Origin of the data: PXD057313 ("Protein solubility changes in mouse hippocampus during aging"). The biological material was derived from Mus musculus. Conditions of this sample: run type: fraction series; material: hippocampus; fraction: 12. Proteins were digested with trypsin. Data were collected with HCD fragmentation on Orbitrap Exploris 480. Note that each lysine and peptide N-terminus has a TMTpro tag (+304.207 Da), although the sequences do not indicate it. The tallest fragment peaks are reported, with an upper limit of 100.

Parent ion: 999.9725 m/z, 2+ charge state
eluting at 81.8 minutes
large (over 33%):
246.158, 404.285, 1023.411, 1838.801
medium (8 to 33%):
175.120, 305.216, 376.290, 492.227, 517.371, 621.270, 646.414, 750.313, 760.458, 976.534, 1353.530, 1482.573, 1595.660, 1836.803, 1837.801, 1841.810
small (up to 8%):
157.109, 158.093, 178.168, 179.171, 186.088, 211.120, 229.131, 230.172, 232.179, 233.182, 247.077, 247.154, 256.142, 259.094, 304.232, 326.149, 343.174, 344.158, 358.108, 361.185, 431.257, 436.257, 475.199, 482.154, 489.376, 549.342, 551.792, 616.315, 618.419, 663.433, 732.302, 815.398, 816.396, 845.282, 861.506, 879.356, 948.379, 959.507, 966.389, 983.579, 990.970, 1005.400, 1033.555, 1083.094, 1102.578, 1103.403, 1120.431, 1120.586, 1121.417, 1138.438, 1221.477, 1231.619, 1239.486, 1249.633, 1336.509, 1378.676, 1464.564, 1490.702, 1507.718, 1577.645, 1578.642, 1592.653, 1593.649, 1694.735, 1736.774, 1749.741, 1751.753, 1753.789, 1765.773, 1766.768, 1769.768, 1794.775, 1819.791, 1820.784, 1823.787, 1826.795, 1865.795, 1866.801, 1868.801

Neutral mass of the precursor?
1997.930 Da = 2 × (m/z − 1.00728).

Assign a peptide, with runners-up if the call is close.
VIENTDGSEEEMDAR
P(correct): 0.99

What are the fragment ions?
175.120 y1 | 246.158 y2 | 361.185 y3 | 492.227 y4 | 621.270 y5 | 750.313 y6 | 879.356 y7 | 966.389 y8 | 1023.411 y9 | 1138.438 y10 | 1239.486 y11 | 1353.530 y12 | 1482.573 y13 | 1595.660 y14 | 404.285 b1 | 517.371 b2 | 646.414 b3 | 760.458 b4 | 861.506 b5 | 976.534 b6 | 1033.555 b7 | 1120.586 b8 | 1249.633 b9 | 1378.676 b10 | 1507.718 b11 | 1753.789 b13 | 157.109 y1-H2O | 158.093 y1-NH3 | 229.131 y2-NH3 | 343.174 y3-H2O | 344.158 y3-NH3 | 475.199 y4-NH3 | 732.302 y6-H2O | 948.379 y8-H2O | 1005.400 y9-H2O | 1120.431 y10-H2O | 1121.417 y10-NH3 | 1221.477 y11-H2O | 1336.509 y12-NH3 | 1464.564 y13-H2O | 1577.645 y14-H2O | 1578.642 y14-NH3 | 959.507 b6-NH3 | 1102.578 b8-H2O | 1231.619 b9-H2O | 1490.702 b11-NH3 | 1736.774 b13-NH3 | 376.290 a1 | 489.376 a2 | 618.419 a3 | 990.970 prec-H2O++ | 247.077 int MD | 259.094 int EE | 305.216 whole tag

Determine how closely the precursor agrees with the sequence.
Since the calculated m/z is 999.9659, the error works out to +6.6 ppm.

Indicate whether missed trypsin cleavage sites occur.
Zero missed sites.

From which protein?
Myosin-11 (Myh11, O08638), residues 1947 to 1961.

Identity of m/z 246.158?
m/z 246.158 = y2; the last 2 residues (AR), charge 1+.